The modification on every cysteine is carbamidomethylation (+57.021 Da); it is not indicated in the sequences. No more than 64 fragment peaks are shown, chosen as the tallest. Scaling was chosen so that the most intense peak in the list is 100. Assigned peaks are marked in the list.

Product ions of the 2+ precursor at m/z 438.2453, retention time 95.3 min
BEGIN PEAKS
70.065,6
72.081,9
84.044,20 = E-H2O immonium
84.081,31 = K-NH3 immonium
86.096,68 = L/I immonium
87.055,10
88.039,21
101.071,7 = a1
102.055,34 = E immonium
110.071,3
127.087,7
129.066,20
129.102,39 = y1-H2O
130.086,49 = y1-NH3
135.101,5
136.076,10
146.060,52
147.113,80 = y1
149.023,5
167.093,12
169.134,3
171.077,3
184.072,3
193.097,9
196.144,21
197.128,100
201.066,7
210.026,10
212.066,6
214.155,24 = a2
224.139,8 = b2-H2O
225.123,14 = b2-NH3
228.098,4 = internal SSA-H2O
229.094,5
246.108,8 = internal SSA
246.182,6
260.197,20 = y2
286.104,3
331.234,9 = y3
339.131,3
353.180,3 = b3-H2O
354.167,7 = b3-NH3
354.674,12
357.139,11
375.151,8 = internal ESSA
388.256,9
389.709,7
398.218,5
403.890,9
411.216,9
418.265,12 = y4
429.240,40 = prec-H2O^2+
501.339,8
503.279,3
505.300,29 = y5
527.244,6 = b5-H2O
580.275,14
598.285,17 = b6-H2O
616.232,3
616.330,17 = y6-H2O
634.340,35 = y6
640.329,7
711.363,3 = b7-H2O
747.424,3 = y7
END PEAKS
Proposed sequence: QIESSAIK
Confidence in the match: very high
Could also be: n/a
Modifications: none
Elemental formula: C37H66N10O14
Mass error: +0.1 ppm
Explained intensity: 58%
Bonds covered: 7 of 7
Protein: RNA polymerase sigma factor RpoD (rpoD, P55993)
Residues: 647-654
Precursor neutral mass: 874.476 Da
Order not shown by the fragments: none

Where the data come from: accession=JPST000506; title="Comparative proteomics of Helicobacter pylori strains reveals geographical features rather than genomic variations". Conditions of this sample: organism: Helicobacter pylori. Proteins were digested with trypsin.